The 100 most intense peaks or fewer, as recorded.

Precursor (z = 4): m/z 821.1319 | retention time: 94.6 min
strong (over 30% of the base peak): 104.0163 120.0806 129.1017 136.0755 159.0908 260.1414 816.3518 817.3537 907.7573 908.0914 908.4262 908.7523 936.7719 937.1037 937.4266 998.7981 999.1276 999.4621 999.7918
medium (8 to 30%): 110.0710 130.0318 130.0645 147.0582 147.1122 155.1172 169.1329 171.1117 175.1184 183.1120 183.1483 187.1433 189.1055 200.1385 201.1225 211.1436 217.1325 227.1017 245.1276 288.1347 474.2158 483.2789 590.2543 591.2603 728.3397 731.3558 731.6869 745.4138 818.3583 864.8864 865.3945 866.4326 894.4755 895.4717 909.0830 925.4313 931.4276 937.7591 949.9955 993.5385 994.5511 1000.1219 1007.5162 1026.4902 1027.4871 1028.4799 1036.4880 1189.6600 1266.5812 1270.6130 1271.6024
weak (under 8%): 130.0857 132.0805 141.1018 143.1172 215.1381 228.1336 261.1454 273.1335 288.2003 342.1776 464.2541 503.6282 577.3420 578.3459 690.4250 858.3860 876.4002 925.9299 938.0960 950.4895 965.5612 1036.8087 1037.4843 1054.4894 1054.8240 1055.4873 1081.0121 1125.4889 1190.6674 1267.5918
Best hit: C(pam)LWSPWMDVSRPGRGTDSGDFDTLENLR - tentative, 40%
Neutral mass: 3280.498 Da
Peak assignments: 175.12 (y(1)+), 288.20 (y(2)+), 745.41 (y(6)+), 1007.52 (y(8)+), 1266.58 (y(11)+), 925.43 (y(17)++), 731.36 (y(20)+++), 907.76 (y(24)+++), 936.77 (y(25)+++), 998.80 (y(26)+++), 288.13 (b(2)+), 474.22 (b(3)+), 1036.49 (b(27)+++), 147.06 (a(1)+), 260.14 (a(2)+), 120.08 (immonium F), 159.09 (immonium W), 261.15 (a(2)+ iso1), 731.69 (y(20)+++ iso1), 908.09 (y(24)+++ iso1), 908.43 (y(24)+++ iso2), 925.93 (y(17)++ iso1), 937.10 (y(25)+++ iso1), 999.13 (y(26)+++ iso1), 999.46 (y(26)+++ iso2), 999.79 (y(26)+++ iso3), 1267.59 (y(11)+ iso1)

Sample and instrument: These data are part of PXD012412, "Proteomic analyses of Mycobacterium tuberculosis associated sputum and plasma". The study's record names Mycobacterium tuberculosis and Homo sapiens. Sample conditions: extract: FASP tryptic digest. Proteolysis was carried out with trypsin. Mass spectrometer Q Exactive, fragmentation HCD.